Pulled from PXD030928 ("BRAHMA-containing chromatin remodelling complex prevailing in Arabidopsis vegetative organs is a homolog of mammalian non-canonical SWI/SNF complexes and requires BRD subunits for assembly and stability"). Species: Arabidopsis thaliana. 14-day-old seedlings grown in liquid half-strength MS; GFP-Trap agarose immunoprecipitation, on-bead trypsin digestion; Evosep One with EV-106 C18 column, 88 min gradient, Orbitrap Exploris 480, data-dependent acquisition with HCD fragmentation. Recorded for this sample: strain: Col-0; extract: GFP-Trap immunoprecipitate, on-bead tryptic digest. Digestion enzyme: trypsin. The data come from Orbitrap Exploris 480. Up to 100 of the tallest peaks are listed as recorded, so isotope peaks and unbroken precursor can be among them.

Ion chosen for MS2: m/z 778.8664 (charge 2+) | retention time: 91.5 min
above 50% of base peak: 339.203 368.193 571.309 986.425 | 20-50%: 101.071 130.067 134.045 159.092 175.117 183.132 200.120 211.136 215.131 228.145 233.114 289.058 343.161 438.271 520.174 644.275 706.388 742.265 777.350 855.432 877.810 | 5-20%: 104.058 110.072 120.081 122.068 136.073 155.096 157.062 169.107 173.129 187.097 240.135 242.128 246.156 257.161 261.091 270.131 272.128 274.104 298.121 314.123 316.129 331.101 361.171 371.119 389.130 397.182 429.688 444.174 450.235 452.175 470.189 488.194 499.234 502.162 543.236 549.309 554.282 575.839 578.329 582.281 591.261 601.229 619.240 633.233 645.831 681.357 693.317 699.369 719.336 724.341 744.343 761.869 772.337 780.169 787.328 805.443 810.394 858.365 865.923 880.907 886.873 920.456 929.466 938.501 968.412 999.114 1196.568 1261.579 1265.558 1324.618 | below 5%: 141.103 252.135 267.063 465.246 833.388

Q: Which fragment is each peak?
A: 339.20: int(QPL), 571.31: y5, 368.19: int(PAAQ), 986.43: b10, 233.11: y2, 101.07: imm. Q, 343.16: y3-H2O, 438.27: int(PLQV), 134.05: y1, 938.50: y9, 619.24: b6, 361.17: y3, 968.41: b10-H2O, 858.37: b9, 1196.57: b12, 578.33: int(PAAQPL), 787.33: b8, 488.19: b5, 240.14: int(PAA), 389.13: int(DGSE), 681.36: y6-H2O, 601.23: b6-H2O, 554.28: y5-NH3, 470.19: b5-H2O, 274.10: int(GSE), 272.13: b3, 1324.62: b13, 699.37: y6, 465.25: int(PAAQP)

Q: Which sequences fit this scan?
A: VDGSEMPAAQPLQVD - confident

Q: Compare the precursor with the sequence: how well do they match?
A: Taking 778.8667 as the calculated m/z, the error equals -0.4 ppm.

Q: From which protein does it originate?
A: ATP-dependent helicase BRM (BRM, Q6EVK6), residues 1798 to 1812; the same sequence is also encoded elsewhere (other genes: 3).

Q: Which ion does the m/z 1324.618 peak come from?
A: Ion b13 is the peak at m/z 1324.618: the first 13 residues (VDGSEMPAAQPLQ), charge 1+.